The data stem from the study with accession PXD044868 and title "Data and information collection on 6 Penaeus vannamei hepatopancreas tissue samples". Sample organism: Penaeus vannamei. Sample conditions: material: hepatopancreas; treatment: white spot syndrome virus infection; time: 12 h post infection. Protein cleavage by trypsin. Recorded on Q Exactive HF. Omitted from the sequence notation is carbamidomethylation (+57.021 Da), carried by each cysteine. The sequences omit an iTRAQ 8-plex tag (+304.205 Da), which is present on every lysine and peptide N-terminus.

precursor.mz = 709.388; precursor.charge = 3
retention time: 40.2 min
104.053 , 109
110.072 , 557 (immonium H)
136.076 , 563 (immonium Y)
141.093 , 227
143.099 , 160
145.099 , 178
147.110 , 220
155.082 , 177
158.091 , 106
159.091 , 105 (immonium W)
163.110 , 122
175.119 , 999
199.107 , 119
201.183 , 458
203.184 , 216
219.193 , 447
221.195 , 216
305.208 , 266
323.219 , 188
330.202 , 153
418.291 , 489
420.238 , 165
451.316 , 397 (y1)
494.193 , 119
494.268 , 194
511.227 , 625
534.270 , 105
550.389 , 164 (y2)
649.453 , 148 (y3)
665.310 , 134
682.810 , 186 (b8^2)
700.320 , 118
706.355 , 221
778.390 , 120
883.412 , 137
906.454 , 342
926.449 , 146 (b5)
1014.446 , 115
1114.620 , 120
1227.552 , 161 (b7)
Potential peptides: {"SNQEYWDHLVVK": "very high"}
Mods: only the fixed ones
Elemental formula: C83[13C]14H148N24[15N]2O27
Cleavages seen: 6 of 11
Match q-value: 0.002
Organism: Penaeus vannamei
Precursor neutral mass: 2125.142 Da
Residues whose order the peaks leave open: S1-Y5, W6-D7